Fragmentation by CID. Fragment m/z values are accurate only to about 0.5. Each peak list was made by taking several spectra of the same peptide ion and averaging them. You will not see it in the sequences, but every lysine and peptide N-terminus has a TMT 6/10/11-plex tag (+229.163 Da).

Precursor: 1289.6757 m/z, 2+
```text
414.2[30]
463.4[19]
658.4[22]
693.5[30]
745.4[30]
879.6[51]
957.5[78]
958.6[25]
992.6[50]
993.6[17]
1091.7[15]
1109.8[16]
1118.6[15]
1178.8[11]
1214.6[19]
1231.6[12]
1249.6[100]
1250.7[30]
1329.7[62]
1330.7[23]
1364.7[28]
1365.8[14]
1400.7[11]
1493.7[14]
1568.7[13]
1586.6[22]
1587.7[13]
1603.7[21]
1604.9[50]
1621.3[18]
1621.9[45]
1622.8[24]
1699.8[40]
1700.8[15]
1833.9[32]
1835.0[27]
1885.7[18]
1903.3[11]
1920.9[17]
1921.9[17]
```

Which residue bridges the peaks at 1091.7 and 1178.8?
Peak-to-peak difference 87.1; matches serine (S), residue mass 87.0.

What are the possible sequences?
LAPFSPDQEDASVLWTESK
Confidence: very high

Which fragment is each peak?
414.2 b2, 463.4 y2, 658.4 b4, 693.5 y4, 745.4 b5, 879.6 y5, 957.5 b7, 958.6 b7+i, 992.6 y6, 993.6 y6+i, 1091.7 y7, 1109.8 y18-18^2, 1118.6 y18^2, 1178.8 y8, 1214.6 b9, 1231.6 y9-18, 1249.6 y9, 1250.7 y9+i, 1329.7 b10, 1330.7 b10+i, 1364.7 y10, 1365.8 y10+i, 1400.7 b11, 1493.7 y11, 1568.7 b13-18, 1586.6 b13, 1587.7 b13+i, 1604.9 y12-17, 1621.9 y12, 1622.8 y12+i, 1699.8 b14, 1700.8 b14+i, 1833.9 y14, 1835.0 y14+i, 1885.7 b15, 1920.9 y15, 1921.9 y15+i

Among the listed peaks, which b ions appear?
b2, b4, b5, b7, b9, b10, b11, b13, b14 and b15.

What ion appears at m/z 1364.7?
Ion y10 is the peak at m/z 1364.7: the last 10 residues (DASVLWTESK), charge 1+.

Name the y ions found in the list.
y2, y4, y5, y6, y7, y8, y9, y10, y11, y12, y14, y15 and y18.